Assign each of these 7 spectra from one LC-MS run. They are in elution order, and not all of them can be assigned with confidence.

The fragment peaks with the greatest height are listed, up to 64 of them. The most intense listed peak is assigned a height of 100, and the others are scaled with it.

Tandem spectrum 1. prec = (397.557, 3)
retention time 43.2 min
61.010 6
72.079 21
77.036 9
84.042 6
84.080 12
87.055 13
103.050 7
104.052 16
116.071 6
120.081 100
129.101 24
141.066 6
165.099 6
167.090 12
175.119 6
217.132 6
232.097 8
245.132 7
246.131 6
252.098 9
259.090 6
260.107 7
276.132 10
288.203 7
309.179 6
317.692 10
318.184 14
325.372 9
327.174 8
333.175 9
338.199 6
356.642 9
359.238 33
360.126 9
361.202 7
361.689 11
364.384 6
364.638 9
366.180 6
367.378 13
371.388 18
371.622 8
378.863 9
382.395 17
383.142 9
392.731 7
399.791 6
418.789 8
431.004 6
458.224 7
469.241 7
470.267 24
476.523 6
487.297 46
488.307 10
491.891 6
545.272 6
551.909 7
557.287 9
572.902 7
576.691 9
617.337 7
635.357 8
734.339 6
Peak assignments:
  120.08 imm. F
  487.30 y4
  359.24 y3
  470.27 y4-NH3
  72.08 imm. V
  84.08 imm. K-NH3
  317.69 y5++
  557.29 b5
  617.34 y5-NH3
  458.22 b4
  288.20 y2
  175.12 y1
Assignment: AKEEVFQALR (confidence 99%)
Mods: none
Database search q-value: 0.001
Organism: Haloferax mediterranei

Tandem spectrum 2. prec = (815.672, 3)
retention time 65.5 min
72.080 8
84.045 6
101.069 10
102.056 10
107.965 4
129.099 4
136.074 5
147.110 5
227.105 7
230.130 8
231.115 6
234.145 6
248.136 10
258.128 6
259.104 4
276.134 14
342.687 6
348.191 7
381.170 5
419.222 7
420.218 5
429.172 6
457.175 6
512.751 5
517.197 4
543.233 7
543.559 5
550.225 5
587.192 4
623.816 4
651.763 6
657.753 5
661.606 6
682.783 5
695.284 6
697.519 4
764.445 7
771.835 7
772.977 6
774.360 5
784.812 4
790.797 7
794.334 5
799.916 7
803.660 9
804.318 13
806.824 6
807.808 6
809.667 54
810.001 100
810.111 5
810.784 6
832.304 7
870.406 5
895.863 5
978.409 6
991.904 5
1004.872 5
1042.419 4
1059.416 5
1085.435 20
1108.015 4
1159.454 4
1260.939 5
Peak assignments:
  810.00 precursor-NH3+++
  809.67 precursor-H2O+++
  1085.44 y19++
  276.13 b2
  248.14 a2
  102.06 imm. E
  419.22 y4
  348.19 y3
  84.05 imm. E-H2O
  234.15 y2
  258.13 b2-H2O
  772.98 y20+++
  136.07 imm. Y
  147.11 y1
  895.86 y16++
  259.10 b2-NH3
Assignment: QFSEYYPNDAGSISWQDANSK with a calcium ion in place of two protons (+37.947 Da) (unlocalised) (confidence 40%); or other (confidence 60%)

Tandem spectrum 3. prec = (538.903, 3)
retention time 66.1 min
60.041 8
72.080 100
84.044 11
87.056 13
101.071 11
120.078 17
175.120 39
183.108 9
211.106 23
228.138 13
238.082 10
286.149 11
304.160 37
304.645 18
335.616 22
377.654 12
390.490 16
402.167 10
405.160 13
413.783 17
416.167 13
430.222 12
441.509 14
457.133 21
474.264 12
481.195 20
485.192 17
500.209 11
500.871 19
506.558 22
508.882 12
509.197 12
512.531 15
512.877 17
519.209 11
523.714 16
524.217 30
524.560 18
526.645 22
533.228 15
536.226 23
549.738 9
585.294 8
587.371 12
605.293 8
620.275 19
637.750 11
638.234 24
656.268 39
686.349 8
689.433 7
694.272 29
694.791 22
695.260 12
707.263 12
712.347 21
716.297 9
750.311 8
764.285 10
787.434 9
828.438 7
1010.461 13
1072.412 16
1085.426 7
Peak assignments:
  72.08 imm. V
  175.12 y1
  304.16 y2
  694.27 y11++
  211.11 b2-NH3
  457.13 y3
  533.23 precursor-NH3+++
  228.14 b2
  405.16 y7-H2O++
  84.04 imm. E-H2O
  101.07 imm. Q
  286.15 y2-H2O
  637.75 y10++
Assignment: VQLWC[+57.0215]TIGAEDER and a calcium ion in place of two protons (+37.947 Da), position not fixed by the fragments (confidence 40%); or other (confidence 60%)

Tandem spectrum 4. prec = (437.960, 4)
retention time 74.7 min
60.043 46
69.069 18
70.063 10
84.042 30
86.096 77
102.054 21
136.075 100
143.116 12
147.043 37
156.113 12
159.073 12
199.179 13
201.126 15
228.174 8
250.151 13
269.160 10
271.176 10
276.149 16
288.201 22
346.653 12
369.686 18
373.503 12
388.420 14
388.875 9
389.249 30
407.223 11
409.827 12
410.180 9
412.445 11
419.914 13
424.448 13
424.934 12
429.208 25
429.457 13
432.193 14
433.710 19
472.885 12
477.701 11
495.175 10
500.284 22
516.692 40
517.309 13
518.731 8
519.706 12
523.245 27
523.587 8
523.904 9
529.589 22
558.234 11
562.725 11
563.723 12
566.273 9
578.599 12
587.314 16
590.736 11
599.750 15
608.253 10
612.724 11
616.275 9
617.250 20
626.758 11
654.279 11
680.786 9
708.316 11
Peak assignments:
  136.08 imm. Y
  86.10 imm. L/I
  389.25 y3
  500.28 y4-NH3
  288.20 y2
  102.05 imm. E
  433.71 precursor-NH3++++
  587.31 y5-NH3
  599.75 y10-NH3++
  517.31 y4
  250.15 y4-H2O++
  708.32 y12++
  271.18 y2-NH3
Assignment: YGILSTEDDISQTLR with a potassium ion in place of a proton (+37.956 Da); the site is not settled (confidence 40%); or other (confidence 60%)

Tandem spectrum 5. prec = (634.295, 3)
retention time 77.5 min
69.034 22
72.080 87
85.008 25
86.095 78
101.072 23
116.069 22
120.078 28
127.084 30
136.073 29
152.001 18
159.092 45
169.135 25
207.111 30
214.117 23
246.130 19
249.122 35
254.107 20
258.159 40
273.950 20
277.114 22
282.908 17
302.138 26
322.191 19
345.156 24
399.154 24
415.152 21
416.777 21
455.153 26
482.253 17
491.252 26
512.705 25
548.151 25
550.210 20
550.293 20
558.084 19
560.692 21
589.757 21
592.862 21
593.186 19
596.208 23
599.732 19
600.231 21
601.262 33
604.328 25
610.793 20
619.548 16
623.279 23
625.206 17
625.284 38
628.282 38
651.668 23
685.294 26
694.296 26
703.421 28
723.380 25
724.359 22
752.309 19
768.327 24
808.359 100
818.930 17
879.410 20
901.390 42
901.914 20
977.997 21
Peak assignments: no ion series assigned
Assignment: none found

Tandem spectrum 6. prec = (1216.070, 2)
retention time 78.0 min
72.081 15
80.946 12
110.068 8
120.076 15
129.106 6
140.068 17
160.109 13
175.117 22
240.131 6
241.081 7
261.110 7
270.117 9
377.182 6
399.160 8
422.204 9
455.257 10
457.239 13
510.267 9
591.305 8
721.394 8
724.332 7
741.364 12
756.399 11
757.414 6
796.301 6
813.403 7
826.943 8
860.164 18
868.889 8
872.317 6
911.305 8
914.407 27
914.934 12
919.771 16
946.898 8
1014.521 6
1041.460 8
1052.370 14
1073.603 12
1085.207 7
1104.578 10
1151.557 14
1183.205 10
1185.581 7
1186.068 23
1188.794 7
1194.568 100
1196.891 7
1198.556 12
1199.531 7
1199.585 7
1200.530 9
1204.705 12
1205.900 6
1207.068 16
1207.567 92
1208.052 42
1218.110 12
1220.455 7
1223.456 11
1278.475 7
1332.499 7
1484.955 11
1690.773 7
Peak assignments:
  1207.57 precursor-NH3++
  914.41 y16++
  175.12 y1
  1207.07 precursor-H2O++
  72.08 imm. V
  1151.56 y20++
  457.24 b4
  741.36 b6
  756.40 y6
  422.20 y3-NH3
  510.27 y4
  1041.46 b9
  110.07 imm. H
  724.33 b6-NH3
  1690.77 y15
Assignment: EGVK[+43.0058]FHNGEEFTAADFVATYR (confidence 35%); or other (confidence 65%)

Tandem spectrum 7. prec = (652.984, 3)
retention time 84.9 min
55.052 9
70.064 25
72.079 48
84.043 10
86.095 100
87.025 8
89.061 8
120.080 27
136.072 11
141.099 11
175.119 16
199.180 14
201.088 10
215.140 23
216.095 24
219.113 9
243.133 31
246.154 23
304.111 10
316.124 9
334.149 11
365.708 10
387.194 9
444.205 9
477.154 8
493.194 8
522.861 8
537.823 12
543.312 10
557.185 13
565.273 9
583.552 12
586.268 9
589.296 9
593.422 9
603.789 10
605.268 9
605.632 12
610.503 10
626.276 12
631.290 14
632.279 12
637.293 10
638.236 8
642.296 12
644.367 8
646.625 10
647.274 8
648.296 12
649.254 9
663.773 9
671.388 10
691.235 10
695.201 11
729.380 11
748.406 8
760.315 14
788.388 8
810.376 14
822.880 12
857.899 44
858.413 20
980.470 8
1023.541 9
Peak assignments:
  86.10 imm. L/I
  72.08 imm. V
  857.90 y16++
  243.13 b2
  246.15 y2
  215.14 a2
  175.12 y1
  589.30 y5
  980.47 y8
Assignment: IEAGADADLVLYDLDDAR with a sodium ion in place of a proton (+21.982 Da) (unlocalised) (confidence 30%); or other (confidence 70%)

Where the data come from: Sample source (organism): Haloferax mediterranei ATCC 33500. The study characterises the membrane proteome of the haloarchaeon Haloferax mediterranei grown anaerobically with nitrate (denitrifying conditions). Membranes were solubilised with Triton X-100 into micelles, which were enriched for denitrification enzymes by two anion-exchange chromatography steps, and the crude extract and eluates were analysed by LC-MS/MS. Sample conditions: strain: R-4 (ATCC 33500); material: membrane fraction (detergent micelles); genotype: wild type; treatment: anaerobic with 50 mM nitrate (denitrifying); time: 6 days anaerobic incubation; medium: 20% salt water with 0.5% yeast extract; extract: Triton X-100 solubilised membrane proteins; method: reversed-phase peptide LC, positive ESI QTOF, Auto MS/MS. Protease used: trypsin. Frag. method: CID.